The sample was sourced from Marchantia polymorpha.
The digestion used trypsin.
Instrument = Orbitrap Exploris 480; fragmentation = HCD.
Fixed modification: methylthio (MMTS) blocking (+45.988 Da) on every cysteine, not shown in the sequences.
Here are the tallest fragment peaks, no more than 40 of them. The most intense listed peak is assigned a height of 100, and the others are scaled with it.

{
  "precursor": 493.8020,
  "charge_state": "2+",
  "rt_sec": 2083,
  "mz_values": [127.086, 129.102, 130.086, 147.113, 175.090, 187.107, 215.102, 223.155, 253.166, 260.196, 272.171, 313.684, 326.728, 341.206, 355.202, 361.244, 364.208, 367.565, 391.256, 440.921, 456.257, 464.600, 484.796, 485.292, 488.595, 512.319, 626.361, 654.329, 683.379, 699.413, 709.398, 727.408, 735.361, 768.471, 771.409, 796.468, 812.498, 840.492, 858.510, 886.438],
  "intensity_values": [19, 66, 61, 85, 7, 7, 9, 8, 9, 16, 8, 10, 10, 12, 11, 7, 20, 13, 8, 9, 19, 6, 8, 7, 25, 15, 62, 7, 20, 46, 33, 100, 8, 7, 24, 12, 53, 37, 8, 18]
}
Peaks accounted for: 147.113 -> y1, 260.196 -> y2, 361.244 -> y3, 512.319 -> b4, 626.361 -> b5, 313.684 -> b5++, 727.408 -> b6, 364.208 -> b6++, 840.492 -> b7, 129.102 -> y1-H2O, 130.086 -> y1-NH3, 253.166 -> b2-NH3, 709.398 -> b6-H2O, 355.202 -> b6-H2O++, 699.413 -> a6, 812.498 -> a7, 484.796 -> parent-H2O++, 485.292 -> parent-NH3++
Possible identities:
#1 LRELNTLK | very high
PTMs: none
Backbone bonds with an ion: 4 of 7
Neutral mass: 985.589 Da
Order not shown by the fragments: L1-L4